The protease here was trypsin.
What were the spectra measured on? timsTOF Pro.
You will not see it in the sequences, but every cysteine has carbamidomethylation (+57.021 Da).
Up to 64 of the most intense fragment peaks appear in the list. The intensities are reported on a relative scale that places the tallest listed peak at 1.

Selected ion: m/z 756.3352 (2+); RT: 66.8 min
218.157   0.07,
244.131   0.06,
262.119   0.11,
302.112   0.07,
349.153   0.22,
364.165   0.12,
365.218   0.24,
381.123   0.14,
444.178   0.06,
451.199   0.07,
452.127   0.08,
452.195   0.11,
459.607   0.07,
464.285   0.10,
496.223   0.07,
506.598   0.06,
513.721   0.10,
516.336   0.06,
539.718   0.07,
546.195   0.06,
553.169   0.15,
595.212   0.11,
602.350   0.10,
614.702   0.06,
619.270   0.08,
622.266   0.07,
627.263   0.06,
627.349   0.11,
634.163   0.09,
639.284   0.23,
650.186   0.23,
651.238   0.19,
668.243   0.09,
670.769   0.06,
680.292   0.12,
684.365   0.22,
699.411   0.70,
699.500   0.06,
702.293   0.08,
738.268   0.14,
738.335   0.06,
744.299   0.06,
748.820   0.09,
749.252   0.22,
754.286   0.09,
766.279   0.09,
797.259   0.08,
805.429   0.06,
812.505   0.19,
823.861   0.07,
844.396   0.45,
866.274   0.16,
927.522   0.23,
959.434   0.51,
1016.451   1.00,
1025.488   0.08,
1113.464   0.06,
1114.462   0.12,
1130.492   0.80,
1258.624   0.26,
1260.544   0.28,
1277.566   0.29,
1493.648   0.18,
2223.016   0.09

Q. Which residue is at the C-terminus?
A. Lysine (K)

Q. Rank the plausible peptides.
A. FSFNGDCGYVFAK
P(correct): 0.99

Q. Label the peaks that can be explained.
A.
m/z 262.119: int. FN
m/z 349.153: int. SFN
m/z 364.165: b3-H2O
m/z 365.218: y3
m/z 381.123: int. CGY
m/z 464.285: y4
m/z 496.223: b4
m/z 627.349: y5
m/z 639.284: y11^2
m/z 651.238: b6-NH3
m/z 684.365: y6
m/z 844.396: y7
m/z 959.434: y8
m/z 1016.451: y9
m/z 1113.464: y10-NH3
m/z 1130.492: y10
m/z 1260.544: y11-NH3
m/z 1277.566: y11